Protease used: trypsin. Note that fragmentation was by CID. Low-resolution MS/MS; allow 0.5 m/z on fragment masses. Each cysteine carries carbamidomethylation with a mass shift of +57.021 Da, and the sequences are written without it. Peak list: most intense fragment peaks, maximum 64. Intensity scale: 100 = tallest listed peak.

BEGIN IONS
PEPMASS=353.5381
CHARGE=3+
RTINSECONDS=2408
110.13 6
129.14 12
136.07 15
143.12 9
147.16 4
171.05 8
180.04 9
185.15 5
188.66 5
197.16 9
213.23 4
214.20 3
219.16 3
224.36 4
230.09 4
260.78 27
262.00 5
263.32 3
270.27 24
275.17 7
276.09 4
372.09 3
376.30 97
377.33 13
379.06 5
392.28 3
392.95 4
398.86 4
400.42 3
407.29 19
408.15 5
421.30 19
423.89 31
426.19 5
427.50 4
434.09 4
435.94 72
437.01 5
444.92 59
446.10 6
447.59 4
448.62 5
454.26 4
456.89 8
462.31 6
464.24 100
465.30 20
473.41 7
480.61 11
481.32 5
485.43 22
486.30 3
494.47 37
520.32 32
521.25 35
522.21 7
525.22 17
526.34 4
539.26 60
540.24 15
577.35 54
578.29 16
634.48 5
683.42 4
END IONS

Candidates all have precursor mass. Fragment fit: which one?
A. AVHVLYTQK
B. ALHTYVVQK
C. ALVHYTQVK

A fits best. Number of matched b and y ions: 15 for A, 7 for B and 6 for C.

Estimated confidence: very high, 99%
Interpreted peaks: Imm-H at 110.13, y1-H2O at 129.14, Imm-Y at 136.07, a2 at 143.12, y1 at 147.16, b2 at 171.05, b5++ at 260.78, y4++ at 270.27, y2 at 275.17, y3 or y6++ at 376.30, b4 at 407.29, b4 isotope at 408.15, y7++ at 444.92, b8++ at 456.89, y8-H2O++ at 485.43, y8++ at 494.47, b5 at 520.32, y4 at 539.26, y4 isotope at 540.24, b6 at 683.42